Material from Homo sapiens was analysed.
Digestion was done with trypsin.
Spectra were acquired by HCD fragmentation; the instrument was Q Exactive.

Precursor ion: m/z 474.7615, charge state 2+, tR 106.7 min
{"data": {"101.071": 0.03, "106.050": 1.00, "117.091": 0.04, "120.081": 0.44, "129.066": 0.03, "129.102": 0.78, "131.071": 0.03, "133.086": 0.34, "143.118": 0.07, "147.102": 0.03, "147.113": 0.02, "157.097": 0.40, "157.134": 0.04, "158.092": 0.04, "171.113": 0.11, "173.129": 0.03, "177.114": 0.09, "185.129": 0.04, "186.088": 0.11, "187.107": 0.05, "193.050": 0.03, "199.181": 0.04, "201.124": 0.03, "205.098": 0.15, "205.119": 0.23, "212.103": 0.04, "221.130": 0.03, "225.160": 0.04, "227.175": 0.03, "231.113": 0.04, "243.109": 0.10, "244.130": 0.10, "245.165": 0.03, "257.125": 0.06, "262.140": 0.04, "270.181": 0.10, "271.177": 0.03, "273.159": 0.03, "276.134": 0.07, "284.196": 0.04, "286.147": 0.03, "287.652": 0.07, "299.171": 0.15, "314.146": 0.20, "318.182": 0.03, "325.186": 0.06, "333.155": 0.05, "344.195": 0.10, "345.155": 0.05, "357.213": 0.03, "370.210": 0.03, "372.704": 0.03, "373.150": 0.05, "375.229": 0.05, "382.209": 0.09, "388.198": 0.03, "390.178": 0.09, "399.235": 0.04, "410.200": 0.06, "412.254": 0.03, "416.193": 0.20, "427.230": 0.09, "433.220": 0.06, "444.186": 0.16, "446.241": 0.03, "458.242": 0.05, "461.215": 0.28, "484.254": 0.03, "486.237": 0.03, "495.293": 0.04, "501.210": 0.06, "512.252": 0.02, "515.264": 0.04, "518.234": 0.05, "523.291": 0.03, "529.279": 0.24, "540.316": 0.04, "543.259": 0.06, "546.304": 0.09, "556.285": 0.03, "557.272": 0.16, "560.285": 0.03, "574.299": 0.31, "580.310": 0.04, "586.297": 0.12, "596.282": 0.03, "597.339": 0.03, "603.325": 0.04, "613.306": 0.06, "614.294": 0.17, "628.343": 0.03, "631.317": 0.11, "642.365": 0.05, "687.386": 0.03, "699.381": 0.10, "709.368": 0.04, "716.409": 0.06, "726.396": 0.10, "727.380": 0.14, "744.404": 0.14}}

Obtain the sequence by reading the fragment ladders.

Converting the precursor at m/z 474.7615 (2+) to neutral mass gives 947.508 Da.

y series, reading in from the C-terminus, initial value water plus a proton (19.018):
y1 106.050: +87.032 = S
y2 205.119: +99.069 = V
y3 262.140: +57.021 = G
y4 375.229: +113.089 = L/I
Delta (MH+ - last y): 573.29 = an unread stretch

b series read N-terminus first; origin at a proton (1.007):
b2 205.098: +204.091 = possibly F + G (order not shown)
b3 276.134: +71.036 = A
b4 390.178: +114.044 = N
b5 461.215: +71.037 = A
b6 574.299: +113.084 = L/I
b7 687.386: +113.087 = L/I
b8 744.404: +57.018 = G
Beyond the last b ion, up to the whole peptide (MH+, less water): 186.10 = possibly S + V (order not shown)

Putting the steps together: <gap 204.091>ANALLGVS. This is not a full sequence. Read L as L or I.

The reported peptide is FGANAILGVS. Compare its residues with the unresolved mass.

FG weighs 204.090, for the gap of 204.091.
Total: 947.508 Da calculated, 947.508 Da from the precursor.

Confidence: 0.99
Marked peaks:
106.050 → y1
120.081 → immonium F
187.107 → y2-H2O
205.098 → b2
205.119 → y2
243.109 → int. GAN
244.130 → y3-H2O
257.125 → int. ANA
262.140 → y3
270.181 → int. LGV
276.134 → b3
284.196 → int. ILG
299.171 → int. NAI
314.146 → int. GANA
357.213 → y4-H2O
370.210 → int. ANAI
373.150 → b4-NH3
375.229 → y4
390.178 → b4
412.254 → int. NAIL
433.220 → a5
444.186 → b5-NH3
461.215 → b5
546.304 → a6
556.285 → b6-H2O
557.272 → b6-NH3
574.299 → b6
687.386 → b7
716.409 → a8
726.396 → b8-H2O
727.380 → b8-NH3
744.404 → b8